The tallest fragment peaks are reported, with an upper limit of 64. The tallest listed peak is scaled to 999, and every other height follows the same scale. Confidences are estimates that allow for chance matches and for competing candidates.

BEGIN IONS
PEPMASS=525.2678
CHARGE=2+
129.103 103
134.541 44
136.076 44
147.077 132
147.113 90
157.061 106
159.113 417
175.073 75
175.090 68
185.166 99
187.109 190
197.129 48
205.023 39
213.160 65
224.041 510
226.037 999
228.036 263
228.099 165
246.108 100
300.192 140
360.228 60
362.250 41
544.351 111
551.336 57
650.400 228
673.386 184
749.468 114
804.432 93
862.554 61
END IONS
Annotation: 129.10 y_1-H2O; 147.08 a_2; 147.11 y_1; 157.06 b_2-H2O; 175.07 b_2; 228.10 b_3-H2O; 246.11 b_3; 360.23 y_4; 544.35 y_6; 673.39 y_7; 804.43 y_8
Best candidate: SSAMEAIAAAK (confident, 99%)
Calculated mass: 1048.5223 Da; Matched intensity: 26%; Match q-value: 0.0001; Protein match: Lichenan-specific phosphotransferase enzyme IIA component (licA, P46319); Position in protein: 21-31; Species: Bacillus subtilis; Neutral mass: 1048.521 Da

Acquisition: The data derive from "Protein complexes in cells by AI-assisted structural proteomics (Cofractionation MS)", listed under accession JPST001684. Taxonomy: Bacillus subtilis subsp. subtilis str. 168. Experimental condition: strain: 168. Enzymatic digestion was performed using trypsin. The mass spectrometer was Q Exactive.